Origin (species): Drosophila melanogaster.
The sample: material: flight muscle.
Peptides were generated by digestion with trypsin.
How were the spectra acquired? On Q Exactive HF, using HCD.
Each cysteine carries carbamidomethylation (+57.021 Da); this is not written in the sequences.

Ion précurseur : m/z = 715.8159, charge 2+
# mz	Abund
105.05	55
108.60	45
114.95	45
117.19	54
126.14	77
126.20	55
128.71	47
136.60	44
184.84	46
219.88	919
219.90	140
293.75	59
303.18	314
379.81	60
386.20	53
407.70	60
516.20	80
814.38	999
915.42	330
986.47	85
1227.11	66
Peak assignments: 303.18 -> y2 | 814.38 -> y7 | 407.70 -> y7^2 | 915.42 -> y8 | 986.47 -> y9 | 516.20 -> b5
Interpretation: TDNNATPNNADQR 90%
Formula: C54H87N21O25 | Error: -0.7 ppm | Intensity explained: 51% | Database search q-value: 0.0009 | Source protein: Brahma associated protein 55kD (Bap55, Q7K012) | Species: Drosophila melanogaster | Observed mass: 1429.617 Da | Stretches of unproven order: T1-N4, P7-D11, Q12-R13